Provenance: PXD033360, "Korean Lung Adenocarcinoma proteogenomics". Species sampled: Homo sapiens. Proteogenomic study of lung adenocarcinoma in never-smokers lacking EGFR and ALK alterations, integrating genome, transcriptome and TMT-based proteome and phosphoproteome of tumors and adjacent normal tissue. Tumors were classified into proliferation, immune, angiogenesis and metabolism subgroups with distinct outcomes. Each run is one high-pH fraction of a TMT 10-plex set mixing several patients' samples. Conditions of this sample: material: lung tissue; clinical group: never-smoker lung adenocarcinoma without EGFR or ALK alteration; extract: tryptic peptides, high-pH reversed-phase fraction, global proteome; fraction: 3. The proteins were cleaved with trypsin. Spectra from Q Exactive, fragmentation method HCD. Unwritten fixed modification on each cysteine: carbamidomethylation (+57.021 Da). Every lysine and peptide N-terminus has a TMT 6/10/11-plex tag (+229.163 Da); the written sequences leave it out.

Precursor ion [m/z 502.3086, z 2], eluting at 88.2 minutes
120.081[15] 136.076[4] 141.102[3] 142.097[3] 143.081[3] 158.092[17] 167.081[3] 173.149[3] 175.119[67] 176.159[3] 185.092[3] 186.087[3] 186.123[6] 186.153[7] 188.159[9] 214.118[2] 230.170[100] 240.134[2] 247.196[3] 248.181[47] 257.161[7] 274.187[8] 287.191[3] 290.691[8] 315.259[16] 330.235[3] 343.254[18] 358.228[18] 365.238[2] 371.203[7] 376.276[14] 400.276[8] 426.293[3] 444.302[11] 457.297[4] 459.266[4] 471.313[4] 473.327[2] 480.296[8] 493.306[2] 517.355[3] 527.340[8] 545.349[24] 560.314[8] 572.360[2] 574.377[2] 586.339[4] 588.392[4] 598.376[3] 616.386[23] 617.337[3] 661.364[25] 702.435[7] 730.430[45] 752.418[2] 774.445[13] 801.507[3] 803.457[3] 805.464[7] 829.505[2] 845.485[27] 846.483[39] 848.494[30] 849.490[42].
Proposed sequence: LTTANVR (very strong, 99%)
Elemental formula: C40[13C]4H79N12[15N]O13; Monoisotopic mass: 1002.6025 Da; Intensity explained: 53%; Bond coverage: 6 of 6; Protein match: RNA-binding protein 6 (RBM6, P78332); Taxon: Homo sapiens; Neutral mass: 1002.603 Da; Order not shown by the fragments: none
Assigned peaks: 175.119 y1 | 274.187 y2 | 459.266 y4 | 560.314 y5 | 661.364 y6 | 343.254 b1 | 444.302 b2 | 545.349 b3 | 616.386 b4 | 730.430 b5 | 829.505 b6 | 158.092 y1-NH3 | 257.161 y2-NH3 | 371.203 y3-NH3 | 426.293 b2-H2O | 527.340 b3-H2O | 598.376 b4-H2O | 315.259 a1 | 517.355 a3 | 588.392 a4 | 702.435 a5 | 801.507 a6 | 493.306 prec-H2O++ | 230.170 intact tag